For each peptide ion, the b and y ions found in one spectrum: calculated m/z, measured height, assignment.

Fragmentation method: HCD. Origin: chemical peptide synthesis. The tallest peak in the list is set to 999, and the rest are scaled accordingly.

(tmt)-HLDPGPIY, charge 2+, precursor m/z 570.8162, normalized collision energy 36
> 182.081   30 "y1"
> 295.165   20 "y2"
> 346.700   60 "b4^2+"
> 367.229   160 "b1"
> 375.211   280 "b5^2+"
> 392.218   50 "y3"
> 423.737   150 "b6^2+"
> 449.239   20 "y4"
> 480.313   120 "b2"
> 546.292   40 "y5"
> 595.340   939 "b3"
> 692.393   30 "b4"
> 749.414   999 "b5"
> 959.551   10 "b7"

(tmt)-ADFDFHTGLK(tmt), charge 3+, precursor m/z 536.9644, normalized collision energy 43
> 301.207   80 "b1"
> 376.276   320 "y1"
> 392.748   20 "y5^2+"
> 416.234   330 "b2"
> 481.732   20 "b6^2+"
> 489.360   90 "y2"
> 546.381   350 "y3"
> 563.303   100 "b3"
> 647.429   320 "y4"
> 678.330   999 "b4"
> 784.488   10 "y5"
> 825.398   150 "b5"

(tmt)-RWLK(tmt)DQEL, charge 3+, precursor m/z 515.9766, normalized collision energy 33
> 132.102   166 "y1"
> 193.639   55 "b1^2+"
> 389.203   166 "y3"
> 579.363   999 "b5^2+"
> 643.393   55 "b6^2+"
> 707.914   55 "b7^2+"

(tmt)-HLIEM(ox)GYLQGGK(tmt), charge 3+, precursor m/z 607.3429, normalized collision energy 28
> 217.152   40 "y2^2+"
> 245.663   10 "y3^2+"
> 297.202   10 "b3^2+"
> 309.692   70 "y4^2+"
> 361.724   60 "b4^2+"
> 366.234   50 "y5^2+"
> 367.229   50 "b1"
> 376.276   80 "y1"
> 433.297   210 "y2"
> 435.241   210 "b5^2+"
> 463.752   569 "b6^2+"
> 480.313   110 "b2"
> 490.319   999 "y3"
> 545.284   260 "b7^2+"
> 593.397   160 "b3"
> 601.826   70 "b8^2+"
> 618.377   589 "y4"
> 665.855   40 "b9^2+"
> 694.366   20 "b10^2+"
> 722.440   100 "b4"
> 731.461   230 "y5"
> 869.475   40 "b5"
> 894.525   10 "y6"
> 926.497   100 "b6"
> 951.546   10 "y7"
> 1089.560   100 "b7"
> 1202.644   50 "b8"

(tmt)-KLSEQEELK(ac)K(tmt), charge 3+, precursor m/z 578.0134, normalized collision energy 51
> 273.694   40 "y2^2+"
> 330.236   10 "y3^2+"
> 376.276   999 "y1"
> 471.349   400 "b2"
> 546.381   400 "y2"
> 558.381   170 "b3"
> 687.424   150 "b4"
> 788.508   40 "y4"
> 815.482   40 "b5"
> 917.551   20 "y5"
> 944.525   20 "b6"
> 1073.568   10 "b7"

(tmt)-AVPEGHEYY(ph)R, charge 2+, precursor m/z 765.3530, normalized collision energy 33
> 175.119   360 "y1"
> 301.207   589 "b1"
> 400.276   999 "b2"
> 418.149   50 "y2"
> 475.251   60 "b7^2+"
> 556.782   70 "b8^2+"
> 565.719   60 "y8^2+"
> 581.212   120 "y3"
> 626.371   130 "b4"
> 678.297   60 "b9^2+"
> 847.313   60 "y5"
> 904.335   180 "y6"
> 949.494   80 "b7"
> 1130.430   579 "y8"
> 1229.499   80 "y9"

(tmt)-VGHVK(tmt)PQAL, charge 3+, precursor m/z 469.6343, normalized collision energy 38
> 132.102   60 "y1"
> 203.139   30 "y2"
> 262.163   280 "b3^2+"
> 311.697   50 "b4^2+"
> 329.239   90 "b1"
> 331.198   20 "y3"
> 386.260   410 "b2"
> 393.258   70 "y5^2+"
> 428.250   120 "y4"
> 490.326   999 "b5^2+"
> 523.319   440 "b3"
> 538.853   10 "b6^2+"
> 602.882   40 "b7^2+"
> 622.387   80 "b4"
> 785.508   50 "y5"

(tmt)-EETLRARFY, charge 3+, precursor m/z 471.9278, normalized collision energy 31
> 182.081   839 "y1"
> 329.150   120 "y2"
> 359.213   799 "b1"
> 429.748   260 "b5^2+"
> 463.764   460 "y7^2+"
> 465.266   100 "b6^2+"
> 488.255   999 "b2"
> 528.285   330 "y8^2+"
> 543.317   150 "b7^2+"
> 556.288   639 "y4"
> 589.303   979 "b3"
> 702.387   130 "b4"

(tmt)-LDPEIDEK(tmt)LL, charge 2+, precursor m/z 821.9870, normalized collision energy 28
> 343.254   120 "b1"
> 458.281   999 "b2"
> 602.444   50 "y3"
> 684.377   50 "b4"
> 699.898   100 "b8^2+"
> 731.486   170 "y4"
> 756.440   190 "b9^2+"
> 797.461   20 "b5"
> 846.513   30 "y5"
> 912.488   130 "b6"
> 959.597   30 "y6"
> 1041.530   20 "b7"
> 1185.693   450 "y8"
> 1300.720   50 "y9"